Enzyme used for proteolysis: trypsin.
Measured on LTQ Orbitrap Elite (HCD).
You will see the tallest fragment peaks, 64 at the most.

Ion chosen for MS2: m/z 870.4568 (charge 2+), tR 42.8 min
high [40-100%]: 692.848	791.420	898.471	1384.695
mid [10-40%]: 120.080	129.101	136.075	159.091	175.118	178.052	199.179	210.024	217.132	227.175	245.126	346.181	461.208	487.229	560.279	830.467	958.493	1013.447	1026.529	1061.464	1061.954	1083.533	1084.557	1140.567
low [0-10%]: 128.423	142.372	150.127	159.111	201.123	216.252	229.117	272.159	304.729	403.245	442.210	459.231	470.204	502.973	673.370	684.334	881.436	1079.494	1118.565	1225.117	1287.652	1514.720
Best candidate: LLEPFGGQPQLVDGNR (0.99)
PTMs: none
Elemental formula: C77H122N22O24
Precursor mass error: -0.7 ppm
Bonds covered: 12 of 15
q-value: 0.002
Precursor neutral mass: 1738.899 Da
Peptide ends: one end was not made by the enzyme
Matched peaks:
898.471	y8
692.848	y13(2+)
1384.695	y13
227.175	b2
346.181	y3
1140.567	y11
199.179	a2
1083.533	y10
487.229	internal-PFGGQ
120.080	immonium F
461.208	y4
217.132	internal-PF-28
560.279	y5
1026.529	y9
175.118	y1
245.126	internal-PF
1287.652	y12
673.370	y6
881.436	y8-17
684.334	y13-17(2+)